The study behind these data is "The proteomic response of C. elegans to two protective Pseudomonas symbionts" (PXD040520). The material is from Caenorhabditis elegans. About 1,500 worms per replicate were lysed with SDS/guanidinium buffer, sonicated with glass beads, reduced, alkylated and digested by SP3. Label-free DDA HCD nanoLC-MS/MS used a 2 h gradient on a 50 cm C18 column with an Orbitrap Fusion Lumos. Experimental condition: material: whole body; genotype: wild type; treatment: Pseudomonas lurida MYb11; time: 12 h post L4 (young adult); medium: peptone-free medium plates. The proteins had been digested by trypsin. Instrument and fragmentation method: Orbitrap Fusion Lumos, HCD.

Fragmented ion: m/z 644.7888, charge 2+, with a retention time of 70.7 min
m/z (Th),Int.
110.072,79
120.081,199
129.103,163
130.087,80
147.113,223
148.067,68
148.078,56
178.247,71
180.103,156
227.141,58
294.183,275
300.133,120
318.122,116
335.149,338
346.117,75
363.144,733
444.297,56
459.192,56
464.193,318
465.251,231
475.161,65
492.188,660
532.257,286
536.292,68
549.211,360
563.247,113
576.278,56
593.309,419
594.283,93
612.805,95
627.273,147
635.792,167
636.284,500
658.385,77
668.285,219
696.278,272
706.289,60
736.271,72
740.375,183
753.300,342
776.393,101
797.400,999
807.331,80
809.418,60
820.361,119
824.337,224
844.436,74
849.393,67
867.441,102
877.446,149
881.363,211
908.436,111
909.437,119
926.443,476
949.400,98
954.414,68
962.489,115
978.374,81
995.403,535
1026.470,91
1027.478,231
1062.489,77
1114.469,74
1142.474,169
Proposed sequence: (-17.03)-QNHEGFGAGNFK [99%]
Modified residues: cyclisation to pyroglutamate on the N-terminus
Precursor mass error: -0.2 ppm
Source protein: 4-hydroxyphenylpyruvate dioxygenase (hpd-1, Q22633)
Position in protein: 355-366
Observed mass: 1287.563 Da
Order not shown by the fragments: Q1-N2
Ions assigned: 797.400 (y8); 363.144 (b3); 492.188 (b4); 995.403 (b10); 636.284 (p-NH3^2+); 926.443 (y9); 593.309 (y6); 549.211 (b5); 753.300 (b7); 335.149 (a3); 464.193 (a4); 532.257 (y10^2+); 294.183 (y2); 696.278 (b6); 465.251 (y4); 824.337 (b8); 147.113 (y1); 668.285 (a6); 881.363 (b9); 120.081 (immonium F); 740.375 (y7); 1142.474 (b11); 635.792 (p-H2O^2+); 129.103 (y1-H2O); 300.133 (int GAGN); 909.437 (y9-H2O isotope); 908.436 (y9-H2O); 978.374 (b10-NH3); 130.087 (y1-NH3); 110.072 (immonium H); 346.117 (b3-NH3); 736.271 (b7-NH3); 536.292 (y5); 475.161 (b4-NH3); 576.278 (y6-NH3)